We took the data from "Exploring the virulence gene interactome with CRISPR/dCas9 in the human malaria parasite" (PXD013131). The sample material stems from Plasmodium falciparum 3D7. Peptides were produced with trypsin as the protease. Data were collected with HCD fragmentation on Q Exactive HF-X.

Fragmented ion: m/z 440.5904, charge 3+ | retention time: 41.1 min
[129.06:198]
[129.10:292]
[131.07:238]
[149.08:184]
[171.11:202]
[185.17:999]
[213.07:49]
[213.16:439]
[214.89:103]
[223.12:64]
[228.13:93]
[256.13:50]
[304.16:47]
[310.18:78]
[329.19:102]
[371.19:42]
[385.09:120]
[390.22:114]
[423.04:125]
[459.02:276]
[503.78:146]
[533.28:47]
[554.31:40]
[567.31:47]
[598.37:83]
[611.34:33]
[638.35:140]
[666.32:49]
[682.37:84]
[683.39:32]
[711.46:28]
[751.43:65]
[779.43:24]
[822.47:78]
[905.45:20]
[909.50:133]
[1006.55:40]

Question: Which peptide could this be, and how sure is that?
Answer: VITPSAIAEKYK
Estimated probability: 99%
Also possible: none in contention

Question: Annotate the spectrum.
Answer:
* 129.10 = y1-H2O+
* 185.17 = a2+
* 213.16 = b2+
* 256.13 = int. PSA
* 310.18 = y2+
* 503.78 = y9++
* 554.31 = y10++
* 567.31 = y4+
* 638.35 = y5+
* 751.43 = y6+
* 822.47 = y7+
* 909.50 = y8+
* 1006.55 = y9+

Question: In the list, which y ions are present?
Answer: y2, y4, y5, y6, y7, y8, y9 and y10.

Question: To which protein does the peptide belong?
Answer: 40S ribosomal protein S25 (PF3D7_1421200, Q8ILN8), residues 58 to 69.

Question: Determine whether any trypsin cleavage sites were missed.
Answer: 1, C-terminal to K10.

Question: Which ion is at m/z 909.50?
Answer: m/z 909.50 is y8+: the last 8 residues (SAIAEKYK), charge 1+.